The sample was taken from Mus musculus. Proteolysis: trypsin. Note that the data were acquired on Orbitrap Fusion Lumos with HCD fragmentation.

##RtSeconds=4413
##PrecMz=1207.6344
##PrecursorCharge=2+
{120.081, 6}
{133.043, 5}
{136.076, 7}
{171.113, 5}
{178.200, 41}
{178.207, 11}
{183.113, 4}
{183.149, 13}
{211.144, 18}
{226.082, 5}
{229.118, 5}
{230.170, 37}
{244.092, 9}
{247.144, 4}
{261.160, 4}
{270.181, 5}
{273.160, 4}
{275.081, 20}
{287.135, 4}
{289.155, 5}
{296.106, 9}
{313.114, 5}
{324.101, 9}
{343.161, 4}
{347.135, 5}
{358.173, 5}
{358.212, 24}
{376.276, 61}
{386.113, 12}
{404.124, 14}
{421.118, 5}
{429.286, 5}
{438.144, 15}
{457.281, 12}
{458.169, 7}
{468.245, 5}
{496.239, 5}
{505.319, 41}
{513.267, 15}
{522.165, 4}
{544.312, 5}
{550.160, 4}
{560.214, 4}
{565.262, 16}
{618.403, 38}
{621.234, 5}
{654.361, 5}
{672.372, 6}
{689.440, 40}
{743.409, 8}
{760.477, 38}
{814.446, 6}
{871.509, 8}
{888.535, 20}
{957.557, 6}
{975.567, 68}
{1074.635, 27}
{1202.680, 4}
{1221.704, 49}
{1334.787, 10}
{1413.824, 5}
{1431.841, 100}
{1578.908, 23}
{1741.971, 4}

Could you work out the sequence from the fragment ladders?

The precursor appears at m/z 1207.6344 with charge 2+; its neutral mass is 2413.254 Da.

Series: y; read from: C-terminus; start: water plus a proton (19.018):
y1 376.276: +357.258 = K(+229.16)
y2 505.319: +129.043 = E
y3 618.403: +113.084 = L/I
y4 689.440: +71.037 = A
y5 760.477: +71.037 = A
y6 888.535: +128.058 = Q
y7 975.567: +87.032 = S
y8 1074.635: +99.068 = V
y9 1221.704: +147.069 = F
y10 1334.787: +113.083 = L/I
y11 1431.841: +97.054 = P
y12 1578.908: +147.067 = F
y13 1741.971: +163.063 = Y
From: last y ion; to: whole peptide (MH+); difference: 672.29 = residues not identified by this step

b ladder from the N-terminus, baseline proton = 1.007:
b2 171.113: +170.106 = a gap, perhaps A + V, or G + L/I
b3 270.181: +99.068 = V
b5 513.267: +243.086 = a gap, perhaps D + Q, or E + N, or G + W

b 513.267 plus y 1741.971 differs from the neutral mass plus two protons by 160.03 = C(+57.02)

Sequence with mass gaps: [170.106]V[243.086]C(+57.02)YFPLFVSQAALEK(+229.16). Mass does not tell L from I, so L stands for either.

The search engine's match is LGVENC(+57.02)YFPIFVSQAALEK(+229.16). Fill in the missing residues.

Gap 170.106 -> LG (170.106)
Gap 243.086 -> EN (243.086)
Total: 2413.255 Da calculated, 2413.254 Da from the precursor.

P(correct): 0.99
Annotation: 120.08 = immonium F, 133.04 = immonium C(cam), 136.08 = immonium Y, 171.11 = b(2), 183.15 = int(PI-CO), 211.14 = int(PI), 226.08 = int(EN-H2O), 229.12 = int(VE), 230.17 = whole tag, 244.09 = int(EN), 247.14 = int(FV), 261.16 = int(IF), 270.18 = b(3), 275.08 = int(NC(+57.02)), 287.14 = int(SQA), 296.11 = int(C(+57.02)Y-CO), 324.10 = int(C(+57.02)Y), 343.16 = int(VEN), 358.17 = int(SQAA), 358.21 = int(FPI), 376.28 = y(1), 386.11 = int(ENC(+57.02)-H2O), 404.12 = int(ENC(+57.02)), 438.14 = int(NC(+57.02)Y), 457.28 = int(PIFV), 496.24 = b(5)-NH3, 505.32 = y(2), 513.27 = b(5), 544.31 = int(PIFVS), 618.40 = y(3), 672.37 = int(PIFVSQ), 689.44 = y(4), 760.48 = y(5), 871.51 = y(6)-NH3, 888.54 = y(6), 957.56 = y(7)-H2O, 975.57 = y(7), 1074.64 = y(8), 1221.70 = y(9), 1334.79 = y(10), 1413.82 = y(11)-H2O, 1431.84 = y(11), 1578.91 = y(12), 1741.97 = y(13)